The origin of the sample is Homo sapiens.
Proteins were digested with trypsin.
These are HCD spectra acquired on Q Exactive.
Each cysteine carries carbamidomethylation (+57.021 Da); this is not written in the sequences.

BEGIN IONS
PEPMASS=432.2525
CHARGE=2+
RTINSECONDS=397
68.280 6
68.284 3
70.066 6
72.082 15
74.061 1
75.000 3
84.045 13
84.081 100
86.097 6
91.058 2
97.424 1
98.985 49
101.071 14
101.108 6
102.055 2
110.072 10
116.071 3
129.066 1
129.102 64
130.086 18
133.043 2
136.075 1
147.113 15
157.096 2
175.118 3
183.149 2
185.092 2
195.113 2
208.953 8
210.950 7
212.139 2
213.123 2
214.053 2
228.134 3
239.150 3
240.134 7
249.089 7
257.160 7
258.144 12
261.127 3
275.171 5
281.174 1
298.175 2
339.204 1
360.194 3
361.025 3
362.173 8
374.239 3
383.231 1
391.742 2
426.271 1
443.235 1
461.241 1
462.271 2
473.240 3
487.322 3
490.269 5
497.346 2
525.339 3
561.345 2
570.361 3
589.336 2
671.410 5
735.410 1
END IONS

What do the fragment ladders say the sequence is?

Charge 2+ and m/z 432.2525 put the neutral mass of the precursor at 862.490 Da.

y fragments, read from the C-terminus, starting with one water and one proton (19.018):
y1 147.113: +128.095 = K
y2 275.171: +128.058 = Q
y3 374.239: +99.068 = V
y4 487.322: +113.083 = L/I
y6 735.410: +248.088 = a gap consistent with M(+15.99) + T
What is left from the last y ion to MH+: 128.09 = K

b series, read from the N-terminus, starting from a proton (1.007):
b? 490.269: +489.262 = residues not identified by this step
b? 589.336: +99.067 = V
Between the last b ion and the whole peptide (MH+ - H2O): 256.15 = a gap consistent with K + Q

Together the steps give K[248.088]LVQK, with each open stretch written as its mass. Leu and Ile weigh the same, so both are written L.

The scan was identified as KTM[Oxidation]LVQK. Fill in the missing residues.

248.088 = TM[Oxidation] (calculated 248.083)
Total: 862.495 Da calculated, 862.490 Da from the precursor.

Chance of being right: 99%
Interpreted peaks:
72.082 V immonium
74.061 T immonium
84.045 Q-NH3 immonium
84.081 K-NH3 immonium
86.097 L/I immonium
101.071 Q immonium
101.108 a(1)
129.102 y(1)-H2O
130.086 y(1)-NH3
147.113 y(1)
212.139 b(2)-H2O
213.123 b(2)-NH3
257.160 y(2)-H2O
258.144 y(2)-NH3
275.171 y(2)
360.194 int(M[Oxidation]LV)
362.173 int(TM[Oxidation]L)
374.239 y(3)
426.271 b(4)-CH4SO
461.241 int(TM[Oxidation]LV)
462.271 a(4)
473.240 b(4)-NH3
487.322 y(4)
490.269 b(4)
525.339 b(5)-CH4SO
561.345 a(5)
570.361 y(5)-CH4SO
589.336 b(5)
671.410 y(6)-CH4SO
735.410 y(6)